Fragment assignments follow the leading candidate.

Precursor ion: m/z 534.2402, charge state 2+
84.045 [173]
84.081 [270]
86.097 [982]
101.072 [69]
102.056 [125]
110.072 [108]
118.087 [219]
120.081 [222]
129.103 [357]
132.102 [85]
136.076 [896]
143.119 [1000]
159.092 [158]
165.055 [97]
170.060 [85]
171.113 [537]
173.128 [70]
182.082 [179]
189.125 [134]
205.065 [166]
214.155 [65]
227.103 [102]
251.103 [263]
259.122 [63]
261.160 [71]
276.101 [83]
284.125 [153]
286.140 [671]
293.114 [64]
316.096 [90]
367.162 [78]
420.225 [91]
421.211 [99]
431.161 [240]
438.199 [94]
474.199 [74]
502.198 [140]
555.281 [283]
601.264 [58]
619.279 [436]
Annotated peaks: E-H2O immonium (84.05), L/I immonium (86.10), E immonium (102.06), y(1)+ (118.09), Y immonium (136.08), a(2)+ (143.12), b(2)+ (171.11), y(2)+ (189.13), int(GM(ox)) (205.07), int(PE) (227.10), int(GM(ox)A) (276.10), int(PEG) (284.13), b(3)+ (286.14), int(PEGM(ox)) (431.16), int(PEGM(ox)A) (502.20), y(6)-CH4SO+ (555.28), y(6)-H2O+ (601.26), y(6)+ (619.28)
Proposed peptides:
1. GLDYPEGM(ox)AV | 99%
Modified residues: oxidation on M8 | Formula: C46H70N10O17S | Matched intensity: 70% | Bond coverage: 5 of 9 | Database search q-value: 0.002 | Order taken from the database: G1-L2, P5-M8

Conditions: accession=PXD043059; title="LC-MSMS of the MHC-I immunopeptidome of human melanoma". This one is from Homo sapiens. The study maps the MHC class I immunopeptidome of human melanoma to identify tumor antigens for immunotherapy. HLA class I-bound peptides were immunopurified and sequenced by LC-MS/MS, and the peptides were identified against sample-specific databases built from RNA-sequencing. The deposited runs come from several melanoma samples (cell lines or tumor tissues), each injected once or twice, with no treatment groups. Sample details: extract: MHC class I immunoprecipitated peptides. Note that the peptides were measured with no protease digestion. Acquisition was done on orbitrap.